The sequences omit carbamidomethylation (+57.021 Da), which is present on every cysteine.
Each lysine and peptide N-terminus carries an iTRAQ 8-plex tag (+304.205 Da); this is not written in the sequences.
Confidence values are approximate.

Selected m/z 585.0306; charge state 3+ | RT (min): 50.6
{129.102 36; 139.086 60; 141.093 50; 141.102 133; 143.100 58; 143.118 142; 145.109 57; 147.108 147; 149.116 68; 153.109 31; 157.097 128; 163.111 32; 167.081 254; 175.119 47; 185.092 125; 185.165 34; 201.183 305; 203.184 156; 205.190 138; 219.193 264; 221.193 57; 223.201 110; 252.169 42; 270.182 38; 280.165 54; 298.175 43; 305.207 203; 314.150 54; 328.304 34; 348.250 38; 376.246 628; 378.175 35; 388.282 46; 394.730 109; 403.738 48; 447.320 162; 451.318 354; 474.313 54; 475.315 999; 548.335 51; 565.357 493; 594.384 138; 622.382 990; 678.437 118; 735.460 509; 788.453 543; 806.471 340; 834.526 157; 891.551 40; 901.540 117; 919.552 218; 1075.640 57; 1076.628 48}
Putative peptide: FILLRSPGNK (favoured, 65%)
Observed mass: 1752.070 Da
Ion assignments:
y5-H2O++: 394.730
y5++: 403.738
y1: 451.318
b5++: 474.313
y2-NH3: 548.335
b2: 565.357
y3: 622.382
b3: 678.437
y5-H2O: 788.453
y5: 806.471
y7: 1075.640

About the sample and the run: enzyme=trypsin. Note that the instrument was Q Exactive.